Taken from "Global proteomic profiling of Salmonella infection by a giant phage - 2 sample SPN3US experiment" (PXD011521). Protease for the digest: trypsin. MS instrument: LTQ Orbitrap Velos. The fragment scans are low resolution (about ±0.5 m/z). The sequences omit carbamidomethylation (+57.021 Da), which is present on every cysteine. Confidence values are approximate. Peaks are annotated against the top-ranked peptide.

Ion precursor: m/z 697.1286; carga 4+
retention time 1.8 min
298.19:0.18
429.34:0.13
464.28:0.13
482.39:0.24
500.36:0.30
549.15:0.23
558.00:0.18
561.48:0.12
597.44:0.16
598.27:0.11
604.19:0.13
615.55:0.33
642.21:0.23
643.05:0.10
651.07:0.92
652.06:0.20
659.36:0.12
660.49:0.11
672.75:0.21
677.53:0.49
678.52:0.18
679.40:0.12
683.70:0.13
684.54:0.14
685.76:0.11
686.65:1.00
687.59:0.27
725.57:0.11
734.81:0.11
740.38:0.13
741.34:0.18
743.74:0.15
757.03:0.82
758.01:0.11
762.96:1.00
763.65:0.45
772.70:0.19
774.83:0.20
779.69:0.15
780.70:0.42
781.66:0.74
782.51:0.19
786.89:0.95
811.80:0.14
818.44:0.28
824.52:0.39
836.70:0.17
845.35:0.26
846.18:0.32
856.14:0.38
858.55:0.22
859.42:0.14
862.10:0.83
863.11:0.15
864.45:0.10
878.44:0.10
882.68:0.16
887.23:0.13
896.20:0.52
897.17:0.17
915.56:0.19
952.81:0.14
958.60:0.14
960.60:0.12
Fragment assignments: b3-H2O+ = 298.19, b4+ = 429.34, b5-H2O+ = 482.39, b5+ = 500.36, b6+ = 597.44, y10++ = 615.55, y11++ = 651.07, y5-H2O+ or y17+++ = 659.36, y5+ = 677.53, y5+ iso1 = 678.52, y12++ = 686.65, b14++ = 743.74, y20+++ = 762.96, y13++ = 781.66, y21+++ = 786.89, y22+++ = 824.52, b16++ or y14-H2O++ = 836.70, y23+++ = 862.10, b9+ = 882.68, y15++ = 896.20, y16++ = 952.81, y8+ = 958.60
Proposed sequence: TTLLAPLTALTQW(+3.99)AADRPALQTLCR
Assignment confidence: 45%
Runners-up: TTLLAPLTALTQW(+3.99)AADRPALQTICR (prob. 45%)
Mass alone cannot separate the I and L versions.
Measured neutral mass: 2784.485 Da